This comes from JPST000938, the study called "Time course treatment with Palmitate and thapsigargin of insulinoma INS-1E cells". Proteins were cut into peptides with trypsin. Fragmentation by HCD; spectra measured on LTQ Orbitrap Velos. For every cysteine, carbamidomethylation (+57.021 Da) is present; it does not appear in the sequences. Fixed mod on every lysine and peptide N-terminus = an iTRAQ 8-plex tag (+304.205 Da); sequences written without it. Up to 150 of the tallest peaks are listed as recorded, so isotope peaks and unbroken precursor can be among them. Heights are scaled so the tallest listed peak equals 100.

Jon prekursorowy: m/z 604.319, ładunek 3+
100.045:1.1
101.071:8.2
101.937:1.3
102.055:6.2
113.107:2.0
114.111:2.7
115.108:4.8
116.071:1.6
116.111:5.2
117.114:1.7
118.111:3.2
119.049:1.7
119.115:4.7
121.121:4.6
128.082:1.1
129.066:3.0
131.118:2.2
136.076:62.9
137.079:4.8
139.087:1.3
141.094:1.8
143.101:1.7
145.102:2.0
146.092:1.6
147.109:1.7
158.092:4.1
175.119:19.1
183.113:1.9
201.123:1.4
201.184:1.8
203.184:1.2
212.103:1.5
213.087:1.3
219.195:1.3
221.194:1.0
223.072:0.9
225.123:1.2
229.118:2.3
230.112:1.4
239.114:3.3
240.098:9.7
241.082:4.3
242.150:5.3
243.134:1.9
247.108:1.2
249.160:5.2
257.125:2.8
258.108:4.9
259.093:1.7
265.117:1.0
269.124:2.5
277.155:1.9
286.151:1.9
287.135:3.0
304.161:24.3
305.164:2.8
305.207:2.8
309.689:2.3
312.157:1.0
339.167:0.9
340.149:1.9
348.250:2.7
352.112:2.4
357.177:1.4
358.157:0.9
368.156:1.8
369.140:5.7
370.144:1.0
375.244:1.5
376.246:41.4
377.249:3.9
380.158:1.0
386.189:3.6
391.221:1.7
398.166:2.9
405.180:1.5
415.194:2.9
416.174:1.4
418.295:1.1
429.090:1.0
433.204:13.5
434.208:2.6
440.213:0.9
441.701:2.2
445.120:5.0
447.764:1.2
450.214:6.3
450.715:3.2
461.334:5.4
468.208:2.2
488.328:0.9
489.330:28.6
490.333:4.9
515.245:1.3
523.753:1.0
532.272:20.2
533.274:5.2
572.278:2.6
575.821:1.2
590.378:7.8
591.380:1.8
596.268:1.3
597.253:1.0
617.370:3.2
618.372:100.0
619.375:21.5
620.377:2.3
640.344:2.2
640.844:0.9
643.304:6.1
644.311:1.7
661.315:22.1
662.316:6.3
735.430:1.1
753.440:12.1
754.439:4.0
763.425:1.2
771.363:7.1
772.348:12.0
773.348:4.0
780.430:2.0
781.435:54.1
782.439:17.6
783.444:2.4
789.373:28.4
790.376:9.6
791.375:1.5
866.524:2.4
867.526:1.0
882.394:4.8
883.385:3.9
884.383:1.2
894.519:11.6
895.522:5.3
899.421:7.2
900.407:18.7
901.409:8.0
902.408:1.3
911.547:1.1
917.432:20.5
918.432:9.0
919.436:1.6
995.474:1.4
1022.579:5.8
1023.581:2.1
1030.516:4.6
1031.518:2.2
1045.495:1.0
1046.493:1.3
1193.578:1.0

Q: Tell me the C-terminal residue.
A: It is arginine (R).

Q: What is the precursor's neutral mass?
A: Multiplying (m/z − 1.00728) by 3 gives a neutral mass of 1809.935 Da.

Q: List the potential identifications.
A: ALEYLQQEVEER
ID confidence: almost certain, 99%
Lower-ranked matches: none close

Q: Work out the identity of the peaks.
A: Q immonium = 101.07; E immonium = 102.06; reporter ion = 113.11; reporter ion = 114.11; reporter ion = 115.11; reporter ion = 116.11; reporter ion = 117.11; reporter ion = 118.11; reporter ion = 119.12; reporter ion = 121.12; Y immonium = 136.08; Y immonium isotope = 137.08; y(1)-NH3 = 158.09; y(1) = 175.12; int(EV-CO) = 201.12; int(LE-H2O) = 225.12; int(EV) = 229.12; int(QE-CO) = 230.11; int(QE-H2O) = 240.10; int(EE-H2O) = 241.08; int(LQ) = 242.15; int(LE) = 243.13; int(YL-CO) = 249.16; int(QQ) = 257.13; int(QE) = 258.11; int(EE) = 259.09; int(YL) = 277.16; y(2)-H2O = 286.15; y(2)-NH3 = 287.14; y(2) = 304.16; y(2) isotope = 305.16; tag ion = 305.21; int(QEV-H2O) = 339.17; int(EVE-H2O) = 340.15; int(QEV) = 357.18; int(EVE) = 358.16; b(1) = 376.25; b(1) isotope = 377.25; y(6)-H2O 2+ = 386.19; y(3)-H2O = 415.19; y(3)-NH3 = 416.17; y(3) = 433.20; y(3) isotope = 434.21; y(7)-H2O 2+ = 450.21; y(7)-H2O 2+ isotope = 450.72; a(2) = 461.33; b(2) = 489.33; b(2) isotope = 490.33; y(4)-NH3 = 515.25; y(4) = 532.27; int(YLQQ) = 533.27; a(3) = 590.38; a(3) isotope = 591.38; b(3) = 618.37; b(3) isotope = 619.38; b(3) 2nd isotope = 620.38; y(5)-H2O = 643.30; y(5)-H2O isotope = 644.31; y(5) = 661.32; y(5) isotope = 662.32; a(4) = 753.44; a(4) isotope = 754.44; b(4)-H2O = 763.43; y(6)-H2O = 771.36; y(6)-NH3 = 772.35; y(6)-NH3 isotope = 773.35; b(4) = 781.44; b(4) isotope = 782.44; b(4) 2nd isotope = 783.44; y(6) = 789.37; y(6) isotope = 790.38; y(6) 2nd isotope = 791.38; a(5) = 866.52; a(5) isotope = 867.53; b(5) = 894.52; b(5) isotope = 895.52; y(7)-H2O = 899.42; y(7)-NH3 = 900.41; y(7)-NH3 isotope = 901.41; y(7)-NH3 2nd isotope = 902.41; y(7) = 917.43; y(7) isotope = 918.43; y(7) 2nd isotope = 919.44; b(6) = 1022.58; b(6) isotope = 1023.58; y(8) = 1030.52; y(8) isotope = 1031.52; y(9) = 1193.58

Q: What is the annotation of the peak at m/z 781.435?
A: Identity of m/z 781.435: b(4) - the first 4 residues (ALEY), charge 1+.

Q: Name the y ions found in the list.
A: y1, y2, y3, y4, y5, y6, y7, y8 and y9.

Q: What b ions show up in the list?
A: b1, b2, b3, b4, b5 and b6.